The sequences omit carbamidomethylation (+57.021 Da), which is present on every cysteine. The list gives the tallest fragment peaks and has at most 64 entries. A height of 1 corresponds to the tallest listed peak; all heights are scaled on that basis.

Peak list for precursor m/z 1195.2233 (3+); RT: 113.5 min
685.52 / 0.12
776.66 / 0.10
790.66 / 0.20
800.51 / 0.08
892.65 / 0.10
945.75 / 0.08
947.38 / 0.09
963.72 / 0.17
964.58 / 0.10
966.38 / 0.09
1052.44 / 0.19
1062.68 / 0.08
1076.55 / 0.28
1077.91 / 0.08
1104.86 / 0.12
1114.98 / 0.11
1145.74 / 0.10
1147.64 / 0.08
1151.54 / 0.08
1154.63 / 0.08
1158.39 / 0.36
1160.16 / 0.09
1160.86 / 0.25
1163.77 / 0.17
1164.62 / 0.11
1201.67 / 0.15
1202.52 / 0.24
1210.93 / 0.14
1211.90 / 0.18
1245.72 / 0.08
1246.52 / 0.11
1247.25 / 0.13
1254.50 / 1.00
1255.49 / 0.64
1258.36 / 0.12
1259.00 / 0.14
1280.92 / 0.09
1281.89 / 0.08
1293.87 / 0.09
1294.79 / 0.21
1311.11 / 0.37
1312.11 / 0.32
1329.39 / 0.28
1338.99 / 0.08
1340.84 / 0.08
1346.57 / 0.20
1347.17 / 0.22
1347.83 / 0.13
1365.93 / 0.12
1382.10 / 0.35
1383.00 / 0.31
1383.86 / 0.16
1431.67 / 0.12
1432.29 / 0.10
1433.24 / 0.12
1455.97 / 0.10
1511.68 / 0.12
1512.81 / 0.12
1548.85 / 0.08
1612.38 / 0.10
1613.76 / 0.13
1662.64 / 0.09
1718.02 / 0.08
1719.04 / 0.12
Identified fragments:
m/z 776.66: y7
m/z 1254.50: y23^2+
m/z 1311.11: y24^2+
m/z 1382.10: y26^2+
m/z 1511.68: y28^2+
m/z 1662.64: y31^2+
m/z 892.65: b8
m/z 963.72: b9
m/z 1163.77: b11
m/z 1160.16: b22^2+
m/z 1433.24: b27^2+
m/z 1245.72: y23-H2O^2+
m/z 945.75: b9-H2O
m/z 1145.74: b11-H2O
m/z 1338.99: b25-H2O^2+
m/z 1076.55: b10 or y19^2+
m/z 1347.83: b25^2+ or a13
m/z 964.58: b9 M+1
m/z 1164.62: b11 M+1
Top candidate: LFVDSCVAALSPDGDSSPH(ox)YAIIDFNGCLVDGR 0.40 or LFVDSCVAALSPDGDSSP(ox)HYAIIDFNGCLVDGR 0.20 or LFVDSCVAALSP(ox)DGDSSPHYAIIDFNGCLVDGR 0.05 or another sequence or form 0.35

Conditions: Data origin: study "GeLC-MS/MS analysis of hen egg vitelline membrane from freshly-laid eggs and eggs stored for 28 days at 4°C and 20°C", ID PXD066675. The sample was obtained from Gallus gallus. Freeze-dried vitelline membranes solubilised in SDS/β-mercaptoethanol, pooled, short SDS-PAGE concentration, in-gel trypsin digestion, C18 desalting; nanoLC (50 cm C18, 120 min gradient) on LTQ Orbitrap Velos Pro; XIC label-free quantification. Protease used: trypsin. The instrument was LTQ Orbitrap Velos. Fragment masses are of low resolution, good to about 0.5 m/z.